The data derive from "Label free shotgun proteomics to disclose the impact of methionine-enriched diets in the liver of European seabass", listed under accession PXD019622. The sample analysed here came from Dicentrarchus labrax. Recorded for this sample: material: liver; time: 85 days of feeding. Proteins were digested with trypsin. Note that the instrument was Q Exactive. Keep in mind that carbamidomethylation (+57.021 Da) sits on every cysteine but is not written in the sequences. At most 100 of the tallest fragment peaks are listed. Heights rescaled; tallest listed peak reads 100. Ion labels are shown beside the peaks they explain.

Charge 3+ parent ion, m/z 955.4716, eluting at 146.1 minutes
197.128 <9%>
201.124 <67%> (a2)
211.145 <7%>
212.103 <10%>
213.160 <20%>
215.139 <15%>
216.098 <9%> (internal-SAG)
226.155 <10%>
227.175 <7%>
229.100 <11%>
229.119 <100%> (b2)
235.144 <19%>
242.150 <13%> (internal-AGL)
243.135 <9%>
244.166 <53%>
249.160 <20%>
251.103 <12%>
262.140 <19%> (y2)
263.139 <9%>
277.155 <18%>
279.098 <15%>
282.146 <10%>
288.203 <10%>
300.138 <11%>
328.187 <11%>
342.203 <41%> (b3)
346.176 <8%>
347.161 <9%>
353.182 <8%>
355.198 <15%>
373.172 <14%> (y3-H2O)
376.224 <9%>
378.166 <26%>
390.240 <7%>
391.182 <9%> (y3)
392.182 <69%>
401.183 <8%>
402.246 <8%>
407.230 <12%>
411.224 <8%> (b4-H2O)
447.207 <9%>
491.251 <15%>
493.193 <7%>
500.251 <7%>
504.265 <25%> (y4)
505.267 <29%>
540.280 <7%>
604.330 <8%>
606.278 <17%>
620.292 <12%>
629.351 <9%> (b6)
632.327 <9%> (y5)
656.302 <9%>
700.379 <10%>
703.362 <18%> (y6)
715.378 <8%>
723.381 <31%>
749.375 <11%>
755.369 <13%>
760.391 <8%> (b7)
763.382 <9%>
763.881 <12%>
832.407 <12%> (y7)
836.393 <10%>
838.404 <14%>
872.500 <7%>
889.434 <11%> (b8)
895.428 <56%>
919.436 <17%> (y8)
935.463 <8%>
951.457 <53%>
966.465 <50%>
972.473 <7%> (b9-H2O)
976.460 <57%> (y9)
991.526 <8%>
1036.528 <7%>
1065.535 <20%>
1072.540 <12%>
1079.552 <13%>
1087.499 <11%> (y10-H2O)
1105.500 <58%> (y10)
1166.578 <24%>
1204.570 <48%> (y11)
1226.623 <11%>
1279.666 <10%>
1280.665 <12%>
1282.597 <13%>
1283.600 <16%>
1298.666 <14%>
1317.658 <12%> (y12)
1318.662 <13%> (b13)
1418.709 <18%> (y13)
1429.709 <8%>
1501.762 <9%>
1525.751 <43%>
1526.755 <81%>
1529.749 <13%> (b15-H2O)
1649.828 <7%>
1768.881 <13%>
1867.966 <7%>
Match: VELSSLMETSAGLQTLVEGSEAQLEDK
Conf.: 99%
Modifications: none; Chemical formula: C120H202N30O48S; Precursor error: -2.7 ppm; Share of listed intensity explained: 34%; Protein: Utrophin (utrn, A0A8C4ESG3); Protein positions: 1580-1606; Species: Dicentrarchus labrax; Stretches of unproven order: V1-E2, S4-L6, T9-L13, D26-K27
Probable co-eluting peptide: LDYVDLYIVELPMAFKPGNEFYPK (3+), giving y2 244.166, b3 392.182, y3 407.230, b4 491.251, b5 606.278, y8 951.457, y9 1079.552, y10 1226.623, y13 1525.751